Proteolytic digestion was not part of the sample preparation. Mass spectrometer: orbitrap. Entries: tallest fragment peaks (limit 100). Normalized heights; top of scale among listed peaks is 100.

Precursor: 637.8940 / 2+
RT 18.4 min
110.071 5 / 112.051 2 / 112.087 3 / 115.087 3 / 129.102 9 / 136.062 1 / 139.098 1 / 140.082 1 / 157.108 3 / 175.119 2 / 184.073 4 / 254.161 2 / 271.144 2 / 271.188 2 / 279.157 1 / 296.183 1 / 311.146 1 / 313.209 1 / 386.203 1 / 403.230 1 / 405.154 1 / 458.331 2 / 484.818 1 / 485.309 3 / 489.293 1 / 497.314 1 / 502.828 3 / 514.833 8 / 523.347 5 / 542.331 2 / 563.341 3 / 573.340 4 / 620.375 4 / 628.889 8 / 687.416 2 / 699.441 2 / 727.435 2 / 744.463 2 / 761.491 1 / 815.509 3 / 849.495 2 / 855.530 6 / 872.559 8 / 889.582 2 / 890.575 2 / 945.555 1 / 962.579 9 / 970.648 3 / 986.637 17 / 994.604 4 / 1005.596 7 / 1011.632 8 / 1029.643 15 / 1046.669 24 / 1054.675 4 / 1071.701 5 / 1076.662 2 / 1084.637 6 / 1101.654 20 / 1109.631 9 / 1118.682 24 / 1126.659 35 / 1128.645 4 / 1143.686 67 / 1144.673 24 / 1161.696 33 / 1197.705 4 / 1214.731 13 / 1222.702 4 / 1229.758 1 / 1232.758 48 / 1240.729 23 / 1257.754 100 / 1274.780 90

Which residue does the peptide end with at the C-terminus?
Leucine or isoleucine, symbol L/I.

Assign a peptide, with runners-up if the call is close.
RRFKGVKRDL (prob. 99%)

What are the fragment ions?
immonium R-NH3 112.09; b2-NH3 296.18; b2 313.21; y3-NH3 386.20; y3 403.23; internal RFKG 489.29; b8++ 514.83; b9-H2O++ 563.34; prec-H2O++ 628.89; y6 687.42; b6-NH3 727.44; b6 744.46; y7 815.51; b7-NH3 855.53; b7 872.56; y8-NH3 945.56; y8 962.58; b8-NH3 1011.63; y9-NH3 1101.65; y9 1118.68; b9-NH3 1126.66; b9 1143.69; prec 1274.78

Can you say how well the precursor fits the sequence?
m/z calculated: 637.8938. Resulting error: +0.3 ppm.

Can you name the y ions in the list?
y3, y6, y7, y8 and y9.